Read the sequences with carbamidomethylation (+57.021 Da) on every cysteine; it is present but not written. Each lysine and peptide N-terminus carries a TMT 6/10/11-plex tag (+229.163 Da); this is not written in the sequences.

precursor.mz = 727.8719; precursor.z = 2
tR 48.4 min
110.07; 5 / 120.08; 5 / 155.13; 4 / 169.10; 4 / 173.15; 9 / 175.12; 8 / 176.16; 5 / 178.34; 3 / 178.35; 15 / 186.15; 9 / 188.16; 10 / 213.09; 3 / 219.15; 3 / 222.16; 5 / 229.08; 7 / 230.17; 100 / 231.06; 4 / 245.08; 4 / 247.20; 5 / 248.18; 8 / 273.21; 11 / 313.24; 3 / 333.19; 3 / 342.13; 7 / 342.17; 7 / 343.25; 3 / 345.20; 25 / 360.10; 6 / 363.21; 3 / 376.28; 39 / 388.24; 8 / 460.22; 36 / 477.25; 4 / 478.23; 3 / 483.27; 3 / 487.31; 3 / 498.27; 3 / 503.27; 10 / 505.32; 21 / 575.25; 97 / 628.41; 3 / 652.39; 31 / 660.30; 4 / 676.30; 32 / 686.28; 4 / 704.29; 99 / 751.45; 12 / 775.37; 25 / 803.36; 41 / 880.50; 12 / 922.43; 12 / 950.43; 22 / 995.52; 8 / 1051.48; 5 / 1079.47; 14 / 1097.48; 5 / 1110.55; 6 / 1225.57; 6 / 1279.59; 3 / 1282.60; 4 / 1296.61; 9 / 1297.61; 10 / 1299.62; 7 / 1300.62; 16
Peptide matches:
1. DDDEVFEK | 0.99
Modifications: only the fixed ones; Elemental formula: C58[13C]8H101N11[15N]2O23; Bonds covered: 7 of 7; Neutral mass: 1453.729 Da; Residues the ladder does not order: none
Fragment annotation:
230.17	whole tag
704.29	b4
575.25	b3
803.36	b5
376.28	y1
460.22	b2
676.30	a4
652.39	y3
345.20	b1
775.37	a5
950.43	b6
505.32	y2
1079.47	b7
922.43	a6
751.45	y4
880.50	y5
995.52	y6
360.10	internal DDE
1110.55	y7
1051.48	a7
120.08	imm F
245.08	internal DE
231.06	internal DD
686.28	b4-H2O
487.31	y2-H2O
498.27	y6²⁺

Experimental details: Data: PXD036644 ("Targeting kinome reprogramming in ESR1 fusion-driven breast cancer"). Organisms in this study: Homo sapiens and Mus musculus. Sample details: material: patient-derived xenograft tumor; clinical group: ER-positive breast cancer; fraction: 04. Enzymatic digestion was performed using trypsin. These are HCD spectra acquired on LTQ Orbitrap.